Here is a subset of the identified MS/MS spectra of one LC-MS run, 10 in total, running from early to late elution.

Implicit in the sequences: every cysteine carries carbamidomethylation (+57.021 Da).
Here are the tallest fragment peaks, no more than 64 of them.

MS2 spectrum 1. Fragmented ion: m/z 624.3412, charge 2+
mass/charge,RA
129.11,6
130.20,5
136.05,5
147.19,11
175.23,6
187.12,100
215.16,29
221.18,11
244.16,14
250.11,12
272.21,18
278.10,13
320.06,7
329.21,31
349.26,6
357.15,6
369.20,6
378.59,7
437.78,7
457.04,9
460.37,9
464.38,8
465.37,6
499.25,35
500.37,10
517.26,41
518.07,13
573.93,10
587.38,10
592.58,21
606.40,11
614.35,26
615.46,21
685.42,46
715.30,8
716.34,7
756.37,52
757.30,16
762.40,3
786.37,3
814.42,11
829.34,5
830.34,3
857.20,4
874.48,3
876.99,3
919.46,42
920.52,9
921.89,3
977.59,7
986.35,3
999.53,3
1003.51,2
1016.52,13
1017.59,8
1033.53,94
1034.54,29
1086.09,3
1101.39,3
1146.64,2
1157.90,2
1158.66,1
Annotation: 136.05 Imm-Y | 175.23 y1 | 187.12 a2 | 215.16 b2 | 272.21 y2 | 329.21 b3 | 460.37 y8^2 | 464.38 a4 | 499.25 y4 | 500.37 y4+i | 517.26 y9^2 | 573.93 y10^2 | 614.35 y5 | 685.42 y6 | 756.37 y7 | 757.30 y7+i | 919.46 y8 | 920.52 y8+i | 1016.52 y9-17 | 1017.59 y9-17+i | 1033.53 y9 | 1034.54 y9+i | 1146.64 y10
Leading candidate: TINYAADKVPR
Posterior probability: 99%
Error: +0.7 ppm | Intensity explained: 70% | Cleavages seen: 9 of 10 | Residues the ladder does not order: K8-V9

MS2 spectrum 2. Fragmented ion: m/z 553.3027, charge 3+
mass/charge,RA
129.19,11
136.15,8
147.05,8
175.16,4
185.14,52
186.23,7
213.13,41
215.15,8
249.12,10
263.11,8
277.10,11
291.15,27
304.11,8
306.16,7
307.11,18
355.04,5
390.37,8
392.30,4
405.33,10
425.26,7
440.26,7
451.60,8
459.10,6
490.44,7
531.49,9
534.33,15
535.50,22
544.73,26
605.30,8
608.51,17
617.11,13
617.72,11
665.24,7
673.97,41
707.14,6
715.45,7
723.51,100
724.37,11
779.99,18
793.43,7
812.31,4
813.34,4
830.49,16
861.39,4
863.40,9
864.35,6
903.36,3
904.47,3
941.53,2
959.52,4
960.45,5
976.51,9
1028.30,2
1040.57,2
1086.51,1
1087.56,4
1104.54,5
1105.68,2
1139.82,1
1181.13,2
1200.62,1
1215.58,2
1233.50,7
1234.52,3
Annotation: 147.05 y1 | 185.14 a2 | 213.13 b2 | 307.11 y2 | 390.37 b7-18^2 | 425.26 b4 | 534.33 y5 | 605.30 y6 | 608.51 y11-18^2 | 617.11 y11^2 | 673.97 y12^2 | 723.51 y13^2 | 779.99 y14^2 | 861.39 y8 | 959.52 y9-17 | 976.51 y9 | 1087.56 y10-17 | 1104.54 y10 | 1105.68 y10+i | 1233.50 y11 | 1234.52 y11+i
Leading candidate: VLVLEQDKQAGGLCK
Posterior probability: 99%
Error: -0.4 ppm | Intensity explained: 54% | Cleavages seen: 11 of 14 | Residues the ladder does not order: K8-Q9, G11-L13

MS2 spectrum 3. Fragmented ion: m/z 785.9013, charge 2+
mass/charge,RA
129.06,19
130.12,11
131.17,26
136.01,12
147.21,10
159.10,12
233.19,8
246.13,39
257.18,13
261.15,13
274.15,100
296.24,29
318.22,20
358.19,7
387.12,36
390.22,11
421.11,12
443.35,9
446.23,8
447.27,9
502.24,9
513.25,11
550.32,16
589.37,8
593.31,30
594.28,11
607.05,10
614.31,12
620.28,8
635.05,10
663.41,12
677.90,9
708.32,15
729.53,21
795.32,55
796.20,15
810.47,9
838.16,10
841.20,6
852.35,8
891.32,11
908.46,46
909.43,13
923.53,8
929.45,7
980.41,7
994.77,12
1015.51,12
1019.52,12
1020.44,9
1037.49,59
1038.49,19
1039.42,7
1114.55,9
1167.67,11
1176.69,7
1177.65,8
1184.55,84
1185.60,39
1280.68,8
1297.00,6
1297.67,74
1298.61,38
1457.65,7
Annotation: 129.06 y1-18 | 147.21 y1 | 246.13 a2 | 261.15 y2 | 274.15 b2 | 318.22 y3 | 387.12 b3 | 446.23 y4 | 593.31 y5 | 594.28 y5+i | 663.41 b5 | 708.32 y6 | 729.53 y12^2 | 795.32 y7 | 796.20 y7+i | 908.46 y8 | 909.43 y8+i | 1019.52 y9-18 | 1037.49 y9 | 1038.49 y9+i | 1184.55 y10 | 1185.60 y10+i | 1280.68 y11-17 | 1297.67 y11 | 1298.61 y11+i | 1457.65 y12
Leading candidate: ICLFELSDFKGNK
Posterior probability: 99%
Error: +1.2 ppm | Intensity explained: 67% | Cleavages seen: 12 of 12 | Residues the ladder does not order: none

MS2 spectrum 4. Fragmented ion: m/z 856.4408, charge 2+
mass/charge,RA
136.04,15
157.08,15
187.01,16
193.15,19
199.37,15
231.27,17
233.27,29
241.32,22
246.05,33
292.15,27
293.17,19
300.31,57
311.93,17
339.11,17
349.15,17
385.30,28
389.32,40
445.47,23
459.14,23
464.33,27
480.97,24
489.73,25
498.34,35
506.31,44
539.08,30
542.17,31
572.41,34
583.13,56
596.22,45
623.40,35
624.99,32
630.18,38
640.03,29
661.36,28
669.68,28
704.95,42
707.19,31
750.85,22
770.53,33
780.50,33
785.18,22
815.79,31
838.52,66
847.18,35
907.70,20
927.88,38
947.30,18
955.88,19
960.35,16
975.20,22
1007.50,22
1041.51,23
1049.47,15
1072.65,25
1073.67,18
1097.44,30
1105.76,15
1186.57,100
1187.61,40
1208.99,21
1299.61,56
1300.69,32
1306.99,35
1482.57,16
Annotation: 136.04 Imm-Y | 187.01 b2 | 292.15 y2-18 | 300.31 b3 | 385.30 a4 | 498.34 a5 | 583.13 b6 | 661.36 y5 | 707.19 y13^2 | 847.18 precursor-18^2 | 1072.65 y9 | 1073.67 y9+i | 1186.57 y11 | 1187.61 y11+i | 1299.61 y12 | 1300.69 y12+i
Leading candidate: GEILIGGPNVTMGYYK
Posterior probability: 99%
Error: +1.1 ppm | Intensity explained: 32% | Cleavages seen: 7 of 15 | Residues the ladder does not order: G1-E2, P8-T11, M12-K16

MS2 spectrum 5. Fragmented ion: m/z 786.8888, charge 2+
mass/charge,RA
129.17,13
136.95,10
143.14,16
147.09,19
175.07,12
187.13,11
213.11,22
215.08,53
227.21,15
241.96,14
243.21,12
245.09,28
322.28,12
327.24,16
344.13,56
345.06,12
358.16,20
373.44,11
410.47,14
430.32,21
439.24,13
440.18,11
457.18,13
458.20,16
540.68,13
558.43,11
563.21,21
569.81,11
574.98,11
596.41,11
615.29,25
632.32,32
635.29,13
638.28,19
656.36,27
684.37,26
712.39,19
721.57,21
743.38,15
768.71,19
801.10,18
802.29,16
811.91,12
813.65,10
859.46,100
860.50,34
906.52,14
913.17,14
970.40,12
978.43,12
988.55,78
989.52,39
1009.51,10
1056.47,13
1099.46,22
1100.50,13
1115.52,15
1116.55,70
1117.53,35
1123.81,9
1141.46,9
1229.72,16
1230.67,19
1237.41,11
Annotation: 175.07 y1 | 187.13 a2 | 215.08 b2 | 322.28 y2 | 344.13 b3 | 430.32 y7^2 | 439.24 b4-18 | 457.18 b4 | 615.29 y4-17 or y10^2 | 632.32 y4 | 743.38 a7 | 859.46 y7 | 860.50 y7+i | 988.55 y8 | 989.52 y8+i | 1116.55 y9 | 1117.53 y9+i | 1229.72 y10
Leading candidate: VDELQEGGIFYFR
Posterior probability: 99%
Error: +0.7 ppm | Intensity explained: 48% | Cleavages seen: 8 of 12 | Residues the ladder does not order: V1-D2, G7-I9, F10-Y11

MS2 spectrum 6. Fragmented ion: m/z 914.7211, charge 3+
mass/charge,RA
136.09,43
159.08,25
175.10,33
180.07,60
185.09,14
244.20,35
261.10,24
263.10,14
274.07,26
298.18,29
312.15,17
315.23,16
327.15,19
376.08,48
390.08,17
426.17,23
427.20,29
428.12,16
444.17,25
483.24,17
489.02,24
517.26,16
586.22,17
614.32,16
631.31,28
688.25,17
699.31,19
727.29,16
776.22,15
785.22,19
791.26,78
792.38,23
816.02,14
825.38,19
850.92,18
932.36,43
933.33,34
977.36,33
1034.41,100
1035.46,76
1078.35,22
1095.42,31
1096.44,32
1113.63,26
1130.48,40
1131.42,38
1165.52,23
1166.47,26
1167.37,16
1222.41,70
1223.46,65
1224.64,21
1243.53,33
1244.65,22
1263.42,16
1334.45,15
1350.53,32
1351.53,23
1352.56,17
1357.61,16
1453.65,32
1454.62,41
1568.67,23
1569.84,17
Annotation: 136.09 Imm-Y | 159.08 Imm-W | 175.10 y1 | 274.07 y2 | 298.18 b2-17 | 315.23 b2 | 426.17 b3-18 | 427.20 b3-17 | 444.17 b3 | 517.26 y4 | 614.32 y5-17 | 631.31 y5 | 776.22 y13^2 | 791.26 y6 | 792.38 y6+i | 932.36 b7 | 977.36 y7 | 1034.41 y8 | 1035.46 y8+i | 1078.35 b8-17 | 1095.42 b8 | 1113.63 b18^2 | 1165.52 y9 | 1222.41 y10 | 1223.46 y10+i | 1350.53 y11 | 1351.53 y11+i
Leading candidate: QWEVCNDYPSLQGMGWCNNEVR
Posterior probability: 99%
Error: -0.2 ppm | Intensity explained: 52% | Cleavages seen: 15 of 21 | Residues the ladder does not order: Q1-W2, V4-D7, S10-L11, N19-E20

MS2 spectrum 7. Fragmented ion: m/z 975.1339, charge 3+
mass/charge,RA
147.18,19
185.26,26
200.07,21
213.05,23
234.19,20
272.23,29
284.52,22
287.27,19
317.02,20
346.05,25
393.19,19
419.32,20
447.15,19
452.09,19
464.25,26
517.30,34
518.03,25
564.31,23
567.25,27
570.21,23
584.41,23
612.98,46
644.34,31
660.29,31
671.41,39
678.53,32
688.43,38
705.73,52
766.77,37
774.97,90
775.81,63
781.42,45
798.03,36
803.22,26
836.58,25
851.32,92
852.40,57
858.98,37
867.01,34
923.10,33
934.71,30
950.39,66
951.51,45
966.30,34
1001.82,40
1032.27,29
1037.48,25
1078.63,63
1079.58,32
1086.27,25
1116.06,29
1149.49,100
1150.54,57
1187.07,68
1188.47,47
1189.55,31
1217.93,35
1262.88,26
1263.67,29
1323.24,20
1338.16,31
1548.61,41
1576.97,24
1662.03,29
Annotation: 147.18 y1 | 234.19 y2 | 317.02 y3-18 | 447.15 y4-17 | 464.25 y4 | 567.25 b6-17 | 584.41 b6 | 660.29 b13^2 | 688.43 y13^2 | 774.97 b15^2 | 803.22 y15^2 | 851.32 y8 | 852.40 y8+i | 950.39 y9 | 951.51 y9+i | 1037.48 b20^2 | 1078.63 y10 | 1079.58 y10+i | 1149.49 y11 | 1150.54 y11+i | 1188.47 b12 | 1189.55 b12+i | 1548.61 b15
Leading candidate: ILGKGDDDSSEAMNDILAQVATNTETSK
Posterior probability: 90%
Error: +1.2 ppm | Intensity explained: 44% | Cleavages seen: 11 of 27 | Residues the ladder does not order: I1-D6, D7-A12, N14-D15, A21-T24, E25-T26

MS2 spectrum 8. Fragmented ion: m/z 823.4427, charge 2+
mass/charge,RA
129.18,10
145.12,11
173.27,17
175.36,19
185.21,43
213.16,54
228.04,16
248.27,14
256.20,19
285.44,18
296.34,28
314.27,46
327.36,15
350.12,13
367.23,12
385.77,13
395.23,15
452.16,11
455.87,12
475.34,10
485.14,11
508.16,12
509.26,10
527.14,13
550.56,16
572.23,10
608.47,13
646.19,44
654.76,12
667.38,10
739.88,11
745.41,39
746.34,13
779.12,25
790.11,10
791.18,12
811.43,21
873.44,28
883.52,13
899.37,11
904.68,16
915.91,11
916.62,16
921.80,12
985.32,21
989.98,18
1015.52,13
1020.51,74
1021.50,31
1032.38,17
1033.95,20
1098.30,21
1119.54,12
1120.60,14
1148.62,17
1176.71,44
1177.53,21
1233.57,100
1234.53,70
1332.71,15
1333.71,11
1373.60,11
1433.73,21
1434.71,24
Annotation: 185.21 a2 | 213.16 b2 | 314.27 b3 | 395.23 b4-18 | 475.34 y3 | 572.23 y4-17 | 608.47 b7-18 | 646.19 y5 | 745.41 y6 | 746.34 y6+i | 873.44 y7 | 883.52 b9-18 | 1020.51 y8 | 1021.50 y8+i | 1119.54 y9 | 1176.71 y10 | 1177.53 y10+i | 1233.57 y11 | 1234.53 y11+i | 1332.71 y12 | 1333.71 y12+i | 1433.73 y13
Leading candidate: LVTVGGVFQVGNWNR
Posterior probability: 99%
Error: -1.7 ppm | Intensity explained: 53% | Cleavages seen: 10 of 14 | Residues the ladder does not order: L1-V2, G11-N12, W13-R15

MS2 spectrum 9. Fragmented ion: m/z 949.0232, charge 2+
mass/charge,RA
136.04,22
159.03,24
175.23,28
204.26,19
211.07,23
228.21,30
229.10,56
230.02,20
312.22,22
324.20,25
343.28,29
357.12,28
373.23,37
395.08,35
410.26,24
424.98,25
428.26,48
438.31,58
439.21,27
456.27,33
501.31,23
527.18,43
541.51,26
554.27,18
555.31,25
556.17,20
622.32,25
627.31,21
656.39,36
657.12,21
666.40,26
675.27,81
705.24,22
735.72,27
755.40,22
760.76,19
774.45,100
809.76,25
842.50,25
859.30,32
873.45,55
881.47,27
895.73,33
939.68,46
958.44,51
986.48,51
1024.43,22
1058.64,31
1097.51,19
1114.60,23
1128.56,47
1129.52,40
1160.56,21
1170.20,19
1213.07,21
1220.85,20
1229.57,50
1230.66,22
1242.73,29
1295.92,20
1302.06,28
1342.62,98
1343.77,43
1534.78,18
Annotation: 175.23 y1 | 211.07 b2-18 | 229.10 b2 | 324.20 b3-18 | 373.23 y3 | 428.26 a5 | 456.27 b5 | 501.31 y4 | 555.31 b6 | 675.27 y6 | 755.40 a8 | 774.45 y7 | 873.45 y8 | 939.68 precursor-18^2 | 986.48 y9 | 1024.43 b10 | 1097.51 y10-17 | 1114.60 y10 | 1229.57 y11 | 1230.66 y11+i | 1342.62 y12 | 1343.77 y12+i
Leading candidate: EVLGGVLDQIVVSSQPTR
Posterior probability: 99%
Error: +0.1 ppm | Intensity explained: 45% | Cleavages seen: 12 of 17 | Residues the ladder does not order: E1-V2, L3-G5, P16-T17

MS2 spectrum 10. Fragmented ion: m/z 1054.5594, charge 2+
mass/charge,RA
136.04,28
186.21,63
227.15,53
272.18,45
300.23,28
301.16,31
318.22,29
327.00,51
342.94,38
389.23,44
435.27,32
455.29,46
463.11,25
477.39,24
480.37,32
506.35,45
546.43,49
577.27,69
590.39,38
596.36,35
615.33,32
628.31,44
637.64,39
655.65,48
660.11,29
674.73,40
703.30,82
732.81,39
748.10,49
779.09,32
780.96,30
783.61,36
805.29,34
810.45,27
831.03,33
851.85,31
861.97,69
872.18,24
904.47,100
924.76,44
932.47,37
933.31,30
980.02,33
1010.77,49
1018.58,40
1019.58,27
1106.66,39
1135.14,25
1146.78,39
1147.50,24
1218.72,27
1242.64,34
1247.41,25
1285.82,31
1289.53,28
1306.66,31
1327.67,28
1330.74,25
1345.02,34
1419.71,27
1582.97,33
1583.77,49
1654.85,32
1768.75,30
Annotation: 136.04 Imm-Y | 227.15 b2 | 455.29 b4 | 477.39 y4 | 590.39 y5 | 703.30 y6 | 1018.58 y9 | 1019.58 y9+i | 1218.72 y11 | 1289.53 b12-17 | 1306.66 b12 | 1419.71 y13 | 1582.97 y14 | 1768.75 y16
Leading candidate: LIIDAYNSLSSEVILENSK
Posterior probability: 99%
Error: -0.3 ppm | Intensity explained: 21% | Cleavages seen: 11 of 18 | Residues the ladder does not order: N7-S8, L9-S10, S11-E12, E16-K19

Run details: Sample origin: Danio rerio. Sample details: material: extracellular vesicles. The proteins were cleaved with trypsin. How were the spectra acquired? On LTQ Orbitrap, using HCD. Fragment masses are of low resolution, good to about 0.5 m/z.